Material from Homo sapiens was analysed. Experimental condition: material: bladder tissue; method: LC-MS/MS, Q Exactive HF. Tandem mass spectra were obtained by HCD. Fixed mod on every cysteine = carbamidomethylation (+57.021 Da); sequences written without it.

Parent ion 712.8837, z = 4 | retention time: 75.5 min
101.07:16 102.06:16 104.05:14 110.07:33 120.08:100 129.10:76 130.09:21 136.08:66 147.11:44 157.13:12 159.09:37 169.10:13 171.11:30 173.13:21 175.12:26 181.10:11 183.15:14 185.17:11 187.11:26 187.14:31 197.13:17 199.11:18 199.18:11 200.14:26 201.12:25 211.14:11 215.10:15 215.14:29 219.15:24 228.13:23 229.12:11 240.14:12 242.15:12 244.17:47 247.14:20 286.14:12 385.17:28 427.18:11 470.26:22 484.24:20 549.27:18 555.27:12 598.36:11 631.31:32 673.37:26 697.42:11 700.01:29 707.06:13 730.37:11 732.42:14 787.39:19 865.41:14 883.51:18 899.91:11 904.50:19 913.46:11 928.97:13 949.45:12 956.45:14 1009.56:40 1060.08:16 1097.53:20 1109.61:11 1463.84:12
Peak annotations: y1 +K at 147.11 | y2 +P at 244.17 | y3^2 +E at 187.11 | y4 +P at 470.26 | y5 +K at 598.36 | y6 +V at 697.42 | y7 +W at 883.51 | y12 at 1463.84 | y12^2 at 732.42 | y17^2 at 1009.56 | y17^3 at 673.37 | y18^2 +T at 1060.08 | y18^3 at 707.06 | y19^2 +V at 1109.61 | b2 +PT at 199.11 | b4 +AD at 385.17 | b5 +V at 484.24 | b6 +F at 631.31 | b7 +V at 730.37 | y1-H2O at 129.10 | y1-NH3 at 130.09 | b2-H2O at 181.10 | a2 at 171.11 | a3 at 242.15 | internal-PA at 169.10 | internal-VT-CO at 173.13 | internal-PI-CO at 183.15 | internal-VT at 201.12 | internal-PI at 211.14 | internal-DV at 215.10 | internal-VF-CO at 219.15 | internal-VF at 247.14 | internal-ADV at 286.14 | internal-PAEE at 427.18 | immonium Q at 101.07 | immonium E at 102.06 | immonium F at 120.08 | immonium W at 159.09
Best hit: PTADVFVTPAEEKPIEIQWVKPEPK (0.99)
Mods: none; Chemical formula: C133H206N30O39; Calculated monoisotopic mass: 2847.5058 Da; Precursor error: -0.1 ppm; Share of listed intensity explained: 64%; Backbone bonds with an ion: 14 of 24; Protein: Ribosome biogenesis protein BRX1 homolog (BRIX1, Q8TDN6); Protein positions: 302-326; Measured neutral mass: 2847.506 Da; Order not shown by the fragments: P1-T2, A3-D4, P9-K13, P14-Q18